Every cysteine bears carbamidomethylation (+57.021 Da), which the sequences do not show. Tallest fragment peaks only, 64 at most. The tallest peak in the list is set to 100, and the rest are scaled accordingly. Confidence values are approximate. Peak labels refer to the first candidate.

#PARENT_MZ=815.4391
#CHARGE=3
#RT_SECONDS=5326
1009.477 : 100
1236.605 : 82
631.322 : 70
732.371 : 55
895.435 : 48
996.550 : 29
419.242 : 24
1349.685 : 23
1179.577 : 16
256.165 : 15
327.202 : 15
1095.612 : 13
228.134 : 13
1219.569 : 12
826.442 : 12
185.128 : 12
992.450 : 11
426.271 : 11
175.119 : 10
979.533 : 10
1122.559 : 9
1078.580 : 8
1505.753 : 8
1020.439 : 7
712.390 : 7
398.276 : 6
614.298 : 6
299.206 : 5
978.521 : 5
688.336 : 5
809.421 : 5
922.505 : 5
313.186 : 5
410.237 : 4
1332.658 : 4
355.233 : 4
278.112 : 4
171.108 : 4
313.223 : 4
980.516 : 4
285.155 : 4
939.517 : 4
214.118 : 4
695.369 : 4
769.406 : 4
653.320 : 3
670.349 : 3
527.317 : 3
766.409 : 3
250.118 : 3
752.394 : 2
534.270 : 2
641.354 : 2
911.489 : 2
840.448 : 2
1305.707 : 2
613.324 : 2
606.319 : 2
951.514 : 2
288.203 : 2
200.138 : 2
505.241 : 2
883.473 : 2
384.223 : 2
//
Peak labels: 175.12 -> y1+ | 288.20 -> y2+ | 419.24 -> y3+ | 534.27 -> y4+ | 631.32 -> y5+ | 732.37 -> y6+ | 895.44 -> y7+ | 1009.48 -> y8+ | 505.24 -> y8++ | 1122.56 -> y9+ | 1179.58 -> y10+ | 1236.61 -> y11+ | 1349.69 -> y12+ | 185.13 -> b2+ | 256.17 -> b3+ | 327.20 -> b4+ | 426.27 -> b5+ | 527.32 -> b6+ | 641.35 -> b7+ | 712.39 -> b8+ | 826.44 -> b10+ | 939.52 -> b11+ | 996.55 -> b12+ | 1095.61 -> b13+ | 614.30 -> y5-NH3+ | 992.45 -> y8-NH3+ | 1219.57 -> y11-NH3+ | 1332.66 -> y12-NH3+ | 695.37 -> b8-NH3+ | 752.39 -> b9-NH3+ | 922.51 -> b11-NH3+ | 1078.58 -> b13-NH3+ | 1305.71 -> b16-NH3+ | 299.21 -> a4+ | 398.28 -> a5+ | 200.14 -> internal-IN-CO | 214.12 -> internal-AAA | 228.13 -> internal-IN | 250.12 -> internal-NY-CO | 278.11 -> internal-NY | 285.16 -> internal-GIN | 313.19 -> internal-AAAV
Potential peptides:
#1 LAAAVTNAGGLGVLGGINYTPDMLR	0.99
Calculated mass: 2443.2893 Da; Protein's organism: Sordaria macrospora; Measured neutral mass: 2443.295 Da; Order not fixed by the main ion series: L1-A2

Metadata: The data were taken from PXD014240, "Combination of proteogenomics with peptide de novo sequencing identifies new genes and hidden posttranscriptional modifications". Source organism: Sordaria macrospora. Experimental condition: strain: R19027 (wild type); genotype: wild type; genome: PRJNA391581; material: mycelium; time: 7 days; medium: BMM liquid medium; method: trypsin digestion, pH 8. Digestion: trypsin.